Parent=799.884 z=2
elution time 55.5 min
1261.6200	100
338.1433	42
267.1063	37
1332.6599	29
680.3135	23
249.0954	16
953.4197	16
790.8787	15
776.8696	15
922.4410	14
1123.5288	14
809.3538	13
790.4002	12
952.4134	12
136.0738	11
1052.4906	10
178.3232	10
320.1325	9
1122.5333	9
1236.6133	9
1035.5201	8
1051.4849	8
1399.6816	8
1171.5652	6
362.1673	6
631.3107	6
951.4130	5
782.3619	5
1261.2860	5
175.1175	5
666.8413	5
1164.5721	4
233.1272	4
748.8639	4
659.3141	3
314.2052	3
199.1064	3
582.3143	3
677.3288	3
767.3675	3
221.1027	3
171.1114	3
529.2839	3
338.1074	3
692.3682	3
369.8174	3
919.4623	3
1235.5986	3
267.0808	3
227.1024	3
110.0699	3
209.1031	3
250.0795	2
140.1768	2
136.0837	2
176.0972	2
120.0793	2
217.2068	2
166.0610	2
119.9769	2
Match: EHAPELLEPMNYR
Confidence: 0.99
Modifications: none | Theoretical neutral mass: 1597.7559 Da | Cleavages seen: 8 of 12 | Source protein: CPSF A subunit region-domain containing protein (FGENESH: predicted gene_6.2, A0A0K3CBU2) | Residues: 1218-1230 | Protein's organism: Rhodotorula toruloides | Observed mass: 1597.753 Da | Order taken from the database: E1-H2, P9-Y12
Fragment ions:
ion	m/z
immonium H	110.0699
immonium Y	136.0738
y1	175.1175
int(PE-CO)	199.1064
int(HA)	209.1031
int(PE)	227.1024
b2-H2O	249.0954
b2	267.1063
b3-H2O	320.1325
b3	338.1433
y10^2	631.3107
b6-H2O	659.3141
y11^2	666.8413
b6	677.3288
y5	680.3135
b7	790.4002
p-H2O^2	790.8787
y6	809.3538
b8	919.4623
y7	922.4410
y8	1035.5201
y9	1164.5721
y10	1261.6200
y11	1332.6599

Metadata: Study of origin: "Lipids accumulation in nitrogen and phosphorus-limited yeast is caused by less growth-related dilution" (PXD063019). The study covers Yarrowia lipolytica and Rhodotorula toruloides. Recorded for this sample: strain: IFO0880; material: cells; method: label-free data-dependent acquisition, Orbitrap Fusion Lumos. Proteolytic enzyme: trypsin. Fragmentation: HCD.